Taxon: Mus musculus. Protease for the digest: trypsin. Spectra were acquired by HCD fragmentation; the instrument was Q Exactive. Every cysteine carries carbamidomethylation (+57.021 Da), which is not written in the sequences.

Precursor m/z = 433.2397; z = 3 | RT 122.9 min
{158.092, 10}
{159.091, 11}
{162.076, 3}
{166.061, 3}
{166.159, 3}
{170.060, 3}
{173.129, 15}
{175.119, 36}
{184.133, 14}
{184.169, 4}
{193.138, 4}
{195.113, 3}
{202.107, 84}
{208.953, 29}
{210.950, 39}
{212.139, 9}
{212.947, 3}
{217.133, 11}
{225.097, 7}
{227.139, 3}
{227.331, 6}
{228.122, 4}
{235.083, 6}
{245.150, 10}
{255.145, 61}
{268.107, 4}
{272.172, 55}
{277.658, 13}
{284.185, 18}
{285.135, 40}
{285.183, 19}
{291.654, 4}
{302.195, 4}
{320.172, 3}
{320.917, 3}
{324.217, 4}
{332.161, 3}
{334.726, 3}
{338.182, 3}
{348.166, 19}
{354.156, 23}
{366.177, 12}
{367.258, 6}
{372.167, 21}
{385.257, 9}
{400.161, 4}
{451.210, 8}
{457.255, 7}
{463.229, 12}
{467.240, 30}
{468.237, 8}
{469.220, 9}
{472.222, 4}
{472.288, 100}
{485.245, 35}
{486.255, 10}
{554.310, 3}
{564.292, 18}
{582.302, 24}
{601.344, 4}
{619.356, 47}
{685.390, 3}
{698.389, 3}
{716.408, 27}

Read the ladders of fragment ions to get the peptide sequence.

The precursor ion at m/z 433.2397 carries charge 3+, so its neutral mass is 1296.697 Da.

y ions, from the C-terminus, starting at water plus a proton (19.018):
y1 175.119: +156.101 = R
y2 272.172: +97.053 = P
y3 385.257: +113.085 = L/I
y4 472.288: +87.031 = S
y5 619.356: +147.068 = F
y6 716.408: +97.052 = P
Last y ion to whole peptide (MH+): 581.30 = an unresolved gap

Series: b; read from: N-terminus; start: a proton (1.007):
b2 285.135: +284.128 = perhaps F + H (order unknown)
b3 372.167: +87.032 = S
b5 582.302: +210.135 = perhaps L/I + P (order unknown)

The steps fix [gap 284.128]S[gap 210.135]PFSLPR, where a mass stands for residues that they leave open. Leu and Ile weigh the same, so both are written L.

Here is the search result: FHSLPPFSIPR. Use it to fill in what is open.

284.128 Da is FH, whose residues add up to 284.127.
210.135 Da is LP, whose residues add up to 210.137.
Calculated mass 1296.698 Da; observed 1296.697 Da.

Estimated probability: 0.99
Peak identities:
158.092	y1-NH3
175.119	y1
195.113	internal-PP
225.097	internal-HS
255.145	y2-NH3
272.172	y2
285.135	b2
291.654	b5²⁺
320.172	internal-HSL-H2O
332.161	internal-PFS
338.182	internal-HSL
354.156	b3-H2O
372.167	b3
385.257	y3
467.240	b4-H2O
472.288	y4
554.310	a5
564.292	b5-H2O
582.302	b5
601.344	y5-H2O
619.356	y5
716.408	y6